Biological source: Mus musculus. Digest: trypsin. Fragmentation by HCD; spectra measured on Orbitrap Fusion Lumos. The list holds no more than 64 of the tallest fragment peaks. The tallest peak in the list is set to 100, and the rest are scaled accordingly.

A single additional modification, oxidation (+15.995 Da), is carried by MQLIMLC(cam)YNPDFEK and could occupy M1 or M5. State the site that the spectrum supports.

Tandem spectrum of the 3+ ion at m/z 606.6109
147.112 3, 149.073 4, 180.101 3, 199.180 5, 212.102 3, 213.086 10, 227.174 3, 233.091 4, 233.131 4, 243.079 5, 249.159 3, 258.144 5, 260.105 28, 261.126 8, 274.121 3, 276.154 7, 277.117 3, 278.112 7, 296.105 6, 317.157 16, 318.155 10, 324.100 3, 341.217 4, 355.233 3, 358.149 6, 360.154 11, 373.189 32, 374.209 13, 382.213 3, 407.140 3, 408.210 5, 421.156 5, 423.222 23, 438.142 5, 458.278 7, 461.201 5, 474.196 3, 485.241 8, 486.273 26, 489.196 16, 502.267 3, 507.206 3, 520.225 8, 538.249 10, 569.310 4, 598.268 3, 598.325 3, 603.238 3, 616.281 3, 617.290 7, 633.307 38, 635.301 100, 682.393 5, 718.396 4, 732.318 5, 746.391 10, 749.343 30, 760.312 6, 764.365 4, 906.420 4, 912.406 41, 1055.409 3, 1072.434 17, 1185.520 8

So it is M5: MQLIM(ox)LC(cam)YNPDFEK. b2 at 260.105, b3 at 373.189 and b4 at 486.273 can be explained by M5 but not by M1.

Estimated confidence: 99%
Explained peaks: 147.112: y1, 276.154: y2, 423.222: y3, 538.249: y4, 635.301: y5, 318.155: y5++, 749.343: y6, 912.406: y7, 1072.434: y8, 1185.520: y9, 260.105: b2, 373.189: b3, 486.273: b4, 633.307: b5, 746.391: b6, 906.420: b7, 258.144: y2-H2O, 617.290: y5-H2O, 732.318: y6-NH3, 1055.409: y8-NH3, 243.079: b2-NH3, 569.310: b5-CH4SO, 616.281: b5-NH3, 682.393: b6-CH4SO, 458.278: a4, 718.396: a6, 199.180: LI-CO internal, 212.102: NP internal, 213.086: PD internal, 227.174: LI internal, 233.131: IM(ox)-CO internal, 261.126: IM(ox) internal, 274.121: LC(cam) internal, 277.117: FE internal, 278.112: YN internal, 296.105: C(cam)Y-CO internal, 324.100: C(cam)Y internal, 355.233: QLI internal, 360.154: PDF internal, 374.209: LIM(ox) internal, 421.156: M(ox)LC(cam) internal, 438.142: C(cam)YN internal, 474.196: NPDF internal, 489.196: PDFE internal, 502.267: QLIM(ox) internal